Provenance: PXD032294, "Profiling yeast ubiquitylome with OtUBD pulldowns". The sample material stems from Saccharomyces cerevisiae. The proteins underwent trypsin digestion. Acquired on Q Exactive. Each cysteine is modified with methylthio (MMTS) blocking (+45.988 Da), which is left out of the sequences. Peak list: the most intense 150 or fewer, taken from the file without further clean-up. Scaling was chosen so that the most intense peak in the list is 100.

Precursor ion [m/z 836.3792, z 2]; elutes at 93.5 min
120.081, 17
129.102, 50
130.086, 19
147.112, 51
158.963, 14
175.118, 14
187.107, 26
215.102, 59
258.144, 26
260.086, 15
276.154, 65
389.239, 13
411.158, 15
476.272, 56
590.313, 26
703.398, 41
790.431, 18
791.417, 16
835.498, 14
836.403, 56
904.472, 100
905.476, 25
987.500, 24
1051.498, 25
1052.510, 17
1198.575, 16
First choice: VDSDGFM[Oxidation]NSLNSIEK - 0.99
Modifications: oxidation on M7 | Elemental formula: C69H110N18O28S | Theoretical neutral mass: 1670.7458 Da | Cleavages seen: 11 of 14 | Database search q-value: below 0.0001 | From protein: Acyl-protein thioesterase 1 (YLR118C, Q12354) | Taxon: Saccharomyces cerevisiae | Neutral mass: 1670.744 Da | Residues whose order the peaks leave open: V1-D2, S3-G5
Fragment annotation: F immonium = 120.081; y1-H2O = 129.102; y1-NH3 = 130.086; y1 = 147.112; a2 = 187.107; b2 = 215.102; y2-H2O = 258.144; int. SDG = 260.086; y2 = 276.154; y3 = 389.239; y4 = 476.272; y5 = 590.313; y6 = 703.398; y7 = 790.431; y8 = 904.472; y8 13C = 905.476; y9 = 1051.498; y9 13C = 1052.510; y10 = 1198.575